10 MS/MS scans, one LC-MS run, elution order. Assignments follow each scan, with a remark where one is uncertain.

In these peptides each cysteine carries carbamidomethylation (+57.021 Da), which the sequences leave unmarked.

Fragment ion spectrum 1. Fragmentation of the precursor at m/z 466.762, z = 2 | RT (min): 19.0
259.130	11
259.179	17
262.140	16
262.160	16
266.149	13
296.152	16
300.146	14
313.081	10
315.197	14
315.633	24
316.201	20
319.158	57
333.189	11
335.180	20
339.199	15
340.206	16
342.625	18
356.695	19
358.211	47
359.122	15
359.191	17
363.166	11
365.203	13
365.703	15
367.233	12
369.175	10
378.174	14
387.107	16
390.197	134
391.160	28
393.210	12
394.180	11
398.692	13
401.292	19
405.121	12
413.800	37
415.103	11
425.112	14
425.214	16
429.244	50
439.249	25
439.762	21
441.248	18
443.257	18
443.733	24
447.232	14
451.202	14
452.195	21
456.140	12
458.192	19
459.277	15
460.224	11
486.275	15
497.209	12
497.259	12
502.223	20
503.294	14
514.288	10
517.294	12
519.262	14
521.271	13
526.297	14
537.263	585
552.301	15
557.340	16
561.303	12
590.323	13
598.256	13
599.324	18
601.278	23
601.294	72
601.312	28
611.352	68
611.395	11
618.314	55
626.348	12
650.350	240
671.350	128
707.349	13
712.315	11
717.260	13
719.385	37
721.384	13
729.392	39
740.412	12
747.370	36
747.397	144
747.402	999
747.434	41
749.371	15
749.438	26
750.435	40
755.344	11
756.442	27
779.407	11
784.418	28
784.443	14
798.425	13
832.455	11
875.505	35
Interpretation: GKPLFAGDK, probability 99%
PTMs: none
Matched intensity: 57%
Precursor neutral mass: 931.509 Da
Ions assigned: y2 (262.140); b3-NH3 (266.149); y3 (319.158); int PLF (358.211); y7-H2O++ (365.203); y4 (390.197); int FAGD (391.160); y8-H2O++ (429.244); y5-H2O (519.262); b5-NH3 (526.297); y5 (537.263); int PLFAGD (601.294); y6 (650.350); y7-H2O (729.392); y7 (747.402); y8 (875.505)

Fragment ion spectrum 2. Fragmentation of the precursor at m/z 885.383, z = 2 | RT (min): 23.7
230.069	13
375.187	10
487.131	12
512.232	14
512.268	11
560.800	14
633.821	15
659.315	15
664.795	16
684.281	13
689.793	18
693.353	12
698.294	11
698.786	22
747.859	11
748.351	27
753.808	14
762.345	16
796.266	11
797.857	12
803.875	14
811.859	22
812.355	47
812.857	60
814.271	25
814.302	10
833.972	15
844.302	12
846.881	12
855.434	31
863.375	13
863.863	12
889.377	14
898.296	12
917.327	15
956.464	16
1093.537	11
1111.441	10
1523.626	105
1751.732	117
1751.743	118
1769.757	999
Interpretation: CDNDATHTPVFHQVE, probability 99%
PTMs: only the fixed ones
Matched intensity: 66%
Precursor neutral mass: 1768.751 Da
Ions assigned: y3 (375.187); b4-H2O (487.131); y5 (659.315); b12++ (698.294); y13++ (747.859); b13-NH3++ (753.808); b7-H2O (796.266); b14++ (811.859); b7 (814.271); y7 (855.434); b8-NH3 (898.296); y9 (1093.537); b10 (1111.441); b13 (1523.626); precursor (1769.757)

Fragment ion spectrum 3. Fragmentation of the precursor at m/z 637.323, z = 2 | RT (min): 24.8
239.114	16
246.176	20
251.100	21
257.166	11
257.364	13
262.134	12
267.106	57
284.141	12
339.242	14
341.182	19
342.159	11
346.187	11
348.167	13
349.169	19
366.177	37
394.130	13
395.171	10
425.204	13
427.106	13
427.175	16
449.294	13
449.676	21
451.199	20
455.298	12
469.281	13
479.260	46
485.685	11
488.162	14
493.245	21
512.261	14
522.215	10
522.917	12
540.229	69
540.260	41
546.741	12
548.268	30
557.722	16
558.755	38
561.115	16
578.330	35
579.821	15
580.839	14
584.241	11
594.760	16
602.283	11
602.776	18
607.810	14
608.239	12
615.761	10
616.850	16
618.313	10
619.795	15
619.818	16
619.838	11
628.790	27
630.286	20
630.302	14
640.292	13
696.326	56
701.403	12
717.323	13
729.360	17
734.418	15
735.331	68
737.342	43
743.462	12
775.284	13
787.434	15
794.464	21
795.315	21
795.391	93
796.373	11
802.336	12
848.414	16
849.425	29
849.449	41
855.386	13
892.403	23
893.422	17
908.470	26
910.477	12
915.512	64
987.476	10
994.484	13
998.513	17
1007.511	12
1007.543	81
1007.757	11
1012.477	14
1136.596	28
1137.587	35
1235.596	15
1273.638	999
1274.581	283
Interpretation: HQ(deam)VLVGVDYDK, probability 99%
PTMs: deamidation on Q2
Matched intensity: 51%
Precursor neutral mass: 1272.631 Da
Ions assigned: a2 (239.114); b2 (267.106); b3-H2O (348.167); b3 (366.177); y3 (425.204); b4 (479.260); y4-H2O (522.215); y4 (540.229); b5 (578.330); b6-NH3 (618.313); y6 (696.326); b7 (734.418); y7 (795.391); b8 (849.449); y8 (908.470); b9-H2O (994.484); y9 (1007.543); y10 (1136.596); precursor (1273.638)

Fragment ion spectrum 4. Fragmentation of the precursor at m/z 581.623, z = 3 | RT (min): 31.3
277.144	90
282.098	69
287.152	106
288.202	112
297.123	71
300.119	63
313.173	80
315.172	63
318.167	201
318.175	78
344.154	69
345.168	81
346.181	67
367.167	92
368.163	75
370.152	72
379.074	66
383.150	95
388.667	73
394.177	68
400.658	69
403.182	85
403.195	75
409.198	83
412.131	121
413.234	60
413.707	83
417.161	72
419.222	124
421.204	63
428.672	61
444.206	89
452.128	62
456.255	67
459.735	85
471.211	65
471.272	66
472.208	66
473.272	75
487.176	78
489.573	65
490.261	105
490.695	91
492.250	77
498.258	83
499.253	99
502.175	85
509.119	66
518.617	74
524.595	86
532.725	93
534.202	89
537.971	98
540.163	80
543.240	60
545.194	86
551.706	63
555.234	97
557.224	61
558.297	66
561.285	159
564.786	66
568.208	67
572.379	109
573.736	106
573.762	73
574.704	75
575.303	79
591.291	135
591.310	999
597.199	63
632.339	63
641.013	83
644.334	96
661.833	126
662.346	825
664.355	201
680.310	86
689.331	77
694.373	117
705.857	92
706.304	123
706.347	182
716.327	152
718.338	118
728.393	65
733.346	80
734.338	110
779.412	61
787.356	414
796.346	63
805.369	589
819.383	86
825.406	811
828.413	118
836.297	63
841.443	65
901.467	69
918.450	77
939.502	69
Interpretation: YAVSPDTAIYATATGNK, probability 99%
PTMs: none
Matched intensity: 41%
Precursor neutral mass: 1741.847 Da
Ions assigned: y6-H2O++ (287.152); int SPD (300.119); y3 (318.175); int ATGN (344.154); b4-H2O (403.195); y4 (419.222); b4 (421.204); y5 (490.261); y6 (591.310); y7-H2O (644.334); y13++ (661.833); y7 (662.346); b7-H2O (716.327); b7 (734.338); b8-H2O (787.356); b8 (805.369); y8 (825.406); b9 (918.450)

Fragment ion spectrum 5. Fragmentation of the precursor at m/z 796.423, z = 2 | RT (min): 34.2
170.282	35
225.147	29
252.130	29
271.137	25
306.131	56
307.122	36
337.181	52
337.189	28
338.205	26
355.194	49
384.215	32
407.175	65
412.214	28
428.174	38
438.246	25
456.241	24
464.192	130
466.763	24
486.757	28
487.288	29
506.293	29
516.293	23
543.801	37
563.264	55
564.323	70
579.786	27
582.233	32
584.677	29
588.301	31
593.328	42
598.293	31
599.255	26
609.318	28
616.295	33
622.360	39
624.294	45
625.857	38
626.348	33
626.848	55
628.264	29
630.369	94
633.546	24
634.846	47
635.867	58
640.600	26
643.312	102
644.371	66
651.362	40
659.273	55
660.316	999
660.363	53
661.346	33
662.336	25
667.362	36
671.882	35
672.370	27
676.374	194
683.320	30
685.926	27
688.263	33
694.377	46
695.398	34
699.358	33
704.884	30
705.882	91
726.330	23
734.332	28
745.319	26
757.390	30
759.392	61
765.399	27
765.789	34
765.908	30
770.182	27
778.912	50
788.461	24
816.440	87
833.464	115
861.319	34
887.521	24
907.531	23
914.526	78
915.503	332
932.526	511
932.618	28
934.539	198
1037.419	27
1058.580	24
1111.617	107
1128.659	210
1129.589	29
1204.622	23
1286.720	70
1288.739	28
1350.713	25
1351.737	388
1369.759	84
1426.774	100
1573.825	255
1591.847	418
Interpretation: QIAGGVHGLVPVGTTGE, probability 99%
PTMs: none
Matched intensity: 46%
Precursor neutral mass: 1590.831 Da
Ions assigned: y3 (306.131); int PVGT (355.194); y4 (407.175); int PVGTT (456.241); y5 (464.192); b10++ (466.763); b11-H2O++ (506.293); y6 (563.264); b13++ (593.328); b14-H2O++ (634.846); y7 (660.316); b15++ (694.377); y8 (759.392); b9-NH3 (816.440); b9 (833.464); b10-H2O (914.526); b10-NH3 (915.503); b10 (932.526); b12-NH3 (1111.617); b12 (1128.659); y13-H2O (1204.622); b14 (1286.720); y15 (1350.713); b15-H2O (1369.759); b16-H2O (1426.774)

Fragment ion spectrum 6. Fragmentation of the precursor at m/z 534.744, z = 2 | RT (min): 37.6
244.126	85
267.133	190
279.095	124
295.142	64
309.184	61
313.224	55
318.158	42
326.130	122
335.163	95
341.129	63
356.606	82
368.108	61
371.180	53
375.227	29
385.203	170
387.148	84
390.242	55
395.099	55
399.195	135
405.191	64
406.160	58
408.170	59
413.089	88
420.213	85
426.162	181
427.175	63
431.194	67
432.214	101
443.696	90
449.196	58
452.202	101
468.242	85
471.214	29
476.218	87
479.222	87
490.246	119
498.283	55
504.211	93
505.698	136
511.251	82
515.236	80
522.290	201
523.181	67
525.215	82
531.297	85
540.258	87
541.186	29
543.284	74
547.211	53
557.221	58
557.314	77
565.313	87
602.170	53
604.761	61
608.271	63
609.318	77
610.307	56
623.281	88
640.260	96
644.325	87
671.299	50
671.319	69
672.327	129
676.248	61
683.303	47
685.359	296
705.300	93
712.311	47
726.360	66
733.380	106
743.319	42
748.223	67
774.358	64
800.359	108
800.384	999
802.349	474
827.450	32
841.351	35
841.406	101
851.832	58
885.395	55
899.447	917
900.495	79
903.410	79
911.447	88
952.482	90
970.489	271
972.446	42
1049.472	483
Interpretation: KDGPCLMTF, probability 75%
Precursor neutral mass: 1067.473 Da
Ions assigned: b2 (244.126); y2 (267.133); b8-NH3++ (443.696); b8++ (452.202); y4 (511.251); y5 (671.299); b6 (671.319); a7 (774.358); b7 (802.349); b8-H2O (885.395); b8 (903.410)

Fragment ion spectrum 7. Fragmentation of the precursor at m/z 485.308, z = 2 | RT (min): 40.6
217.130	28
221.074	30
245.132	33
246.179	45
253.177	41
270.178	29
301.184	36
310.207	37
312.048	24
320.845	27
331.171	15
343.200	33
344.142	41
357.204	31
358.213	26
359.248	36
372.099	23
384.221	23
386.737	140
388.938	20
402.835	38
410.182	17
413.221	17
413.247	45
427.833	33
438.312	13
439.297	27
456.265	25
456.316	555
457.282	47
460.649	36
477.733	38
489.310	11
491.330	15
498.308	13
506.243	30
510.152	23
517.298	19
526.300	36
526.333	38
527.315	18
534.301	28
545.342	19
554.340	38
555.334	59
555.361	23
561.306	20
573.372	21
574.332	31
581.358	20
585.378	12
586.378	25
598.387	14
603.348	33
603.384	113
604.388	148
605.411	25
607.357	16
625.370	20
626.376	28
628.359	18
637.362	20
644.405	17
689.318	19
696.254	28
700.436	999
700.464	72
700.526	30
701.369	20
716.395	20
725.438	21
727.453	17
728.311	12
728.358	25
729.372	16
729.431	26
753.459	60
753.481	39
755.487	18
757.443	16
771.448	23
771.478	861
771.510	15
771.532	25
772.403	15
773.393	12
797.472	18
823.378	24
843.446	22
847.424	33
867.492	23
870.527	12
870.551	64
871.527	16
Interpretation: VVAPFPIVK, probability 99%
PTMs: none
Matched intensity: 54%
Precursor neutral mass: 968.601 Da
Ions assigned: y2 (246.179); b3 (270.178); int FPI (358.213); y4-NH3 (439.297); y4 (456.316); int FPIV (457.282); y5 (603.384); y6 (700.436); y7 (771.478); y8 (870.551)

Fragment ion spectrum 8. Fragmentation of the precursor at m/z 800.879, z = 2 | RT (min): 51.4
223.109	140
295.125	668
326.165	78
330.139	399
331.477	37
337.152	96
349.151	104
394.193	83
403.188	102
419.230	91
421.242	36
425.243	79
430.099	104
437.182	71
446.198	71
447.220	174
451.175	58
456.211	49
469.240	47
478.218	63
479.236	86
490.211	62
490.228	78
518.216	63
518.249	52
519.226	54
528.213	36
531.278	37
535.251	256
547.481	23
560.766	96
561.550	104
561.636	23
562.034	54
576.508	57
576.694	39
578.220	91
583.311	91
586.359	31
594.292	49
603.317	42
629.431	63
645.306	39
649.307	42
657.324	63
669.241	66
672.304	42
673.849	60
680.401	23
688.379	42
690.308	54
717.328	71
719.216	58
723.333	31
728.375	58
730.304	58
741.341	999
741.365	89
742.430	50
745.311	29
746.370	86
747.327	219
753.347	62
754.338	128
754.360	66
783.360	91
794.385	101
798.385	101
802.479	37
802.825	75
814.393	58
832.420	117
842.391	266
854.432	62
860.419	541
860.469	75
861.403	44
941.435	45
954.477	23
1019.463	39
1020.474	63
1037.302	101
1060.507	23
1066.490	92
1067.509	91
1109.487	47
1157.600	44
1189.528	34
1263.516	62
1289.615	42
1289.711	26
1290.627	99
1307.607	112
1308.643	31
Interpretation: AVSYNPDIPYSVFE, probability 85%
PTMs: none
Matched intensity: 43%
Precursor neutral mass: 1599.743 Da
Ions assigned: y2 (295.125); y3 (394.193); b4-H2O (403.188); int PYSV (447.220); b5-NH3 (518.216); b5 (535.251); int PYSVF (594.292); y6-H2O (723.333); b7-NH3 (730.304); y6 (741.341); b7 (747.327); a8 (832.420); b8-H2O (842.391); y7 (854.432); b8 (860.419); y9 (1066.490); b11-H2O (1189.528); b12-NH3 (1289.615)

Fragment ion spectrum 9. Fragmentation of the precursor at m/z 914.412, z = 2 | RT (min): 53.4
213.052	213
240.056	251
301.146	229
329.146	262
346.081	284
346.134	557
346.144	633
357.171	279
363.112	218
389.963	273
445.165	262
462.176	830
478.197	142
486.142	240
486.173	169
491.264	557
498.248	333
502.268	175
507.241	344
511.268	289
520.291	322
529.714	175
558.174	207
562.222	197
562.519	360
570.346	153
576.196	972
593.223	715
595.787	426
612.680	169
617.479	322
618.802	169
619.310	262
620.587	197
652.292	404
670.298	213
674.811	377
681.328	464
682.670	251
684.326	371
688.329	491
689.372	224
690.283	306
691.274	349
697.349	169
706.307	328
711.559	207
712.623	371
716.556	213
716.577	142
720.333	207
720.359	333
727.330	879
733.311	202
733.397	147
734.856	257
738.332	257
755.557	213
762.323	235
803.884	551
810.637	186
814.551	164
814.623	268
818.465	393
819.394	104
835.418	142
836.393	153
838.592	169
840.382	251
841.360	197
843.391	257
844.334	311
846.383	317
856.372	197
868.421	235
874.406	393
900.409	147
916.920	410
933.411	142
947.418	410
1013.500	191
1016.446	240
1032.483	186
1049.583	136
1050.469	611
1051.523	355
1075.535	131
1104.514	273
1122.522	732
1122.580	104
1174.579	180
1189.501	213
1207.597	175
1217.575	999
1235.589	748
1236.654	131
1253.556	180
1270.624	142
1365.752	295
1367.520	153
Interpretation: FLTFGDGPTDAIMVDND, probability 80%
Precursor neutral mass: 1826.809 Da
Ions assigned: int VDN (329.146); int MVD (346.144); y3 (363.112); y4-NH3 (445.165); y4 (462.176); b4-H2O (491.264); y5-NH3 (576.196); y5 (593.223); b6 (681.328); y6 (706.307); b7-H2O (720.333); b7 (738.332); b11-H2O (1104.514); b11 (1122.522); a12 (1207.597); b12-H2O (1217.575); b12 (1235.589)

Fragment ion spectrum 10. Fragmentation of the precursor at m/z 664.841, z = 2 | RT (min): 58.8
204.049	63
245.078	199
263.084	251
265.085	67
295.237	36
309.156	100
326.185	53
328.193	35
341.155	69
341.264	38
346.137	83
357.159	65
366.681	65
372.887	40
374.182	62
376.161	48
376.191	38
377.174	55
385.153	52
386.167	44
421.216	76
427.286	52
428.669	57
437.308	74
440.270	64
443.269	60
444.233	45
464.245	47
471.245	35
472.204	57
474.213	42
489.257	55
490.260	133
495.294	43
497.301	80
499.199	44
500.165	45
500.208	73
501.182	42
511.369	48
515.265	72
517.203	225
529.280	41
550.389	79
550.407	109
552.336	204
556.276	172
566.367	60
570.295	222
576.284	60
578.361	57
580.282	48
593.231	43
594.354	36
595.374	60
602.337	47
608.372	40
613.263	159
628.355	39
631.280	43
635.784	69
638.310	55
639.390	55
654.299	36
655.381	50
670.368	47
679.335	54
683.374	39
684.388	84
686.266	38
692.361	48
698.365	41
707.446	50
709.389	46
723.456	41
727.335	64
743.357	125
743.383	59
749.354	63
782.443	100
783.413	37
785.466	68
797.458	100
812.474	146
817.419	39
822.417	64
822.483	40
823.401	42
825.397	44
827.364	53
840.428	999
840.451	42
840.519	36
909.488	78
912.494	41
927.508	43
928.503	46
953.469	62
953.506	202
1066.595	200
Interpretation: GNVMDPLILIDE, probability 99%
PTMs: none
Matched intensity: 35%
Precursor neutral mass: 1327.667 Da
Ions assigned: y2-H2O (245.078); y2 (263.084); b4-NH3 (385.153); int PLIL (437.308); y4-H2O (471.245); y4 (489.257); b5-H2O (499.199); b5 (517.203); y5 (602.337); b7 (727.335); y7 (812.474); b8-H2O (822.417); b8-NH3 (823.401); b8 (840.428); y8-H2O (909.488); y8 (927.508); b9 (953.506); b10 (1066.595)

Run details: The sample analysed here came from Caulobacter vibrioides NA1000. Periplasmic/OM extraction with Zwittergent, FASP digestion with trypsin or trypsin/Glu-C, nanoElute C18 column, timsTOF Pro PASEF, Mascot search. Recorded for this sample: strain: NA1000; medium: PYE. Proteolysis: trypsin. The experiment used timsTOF Pro as its mass spectrometer.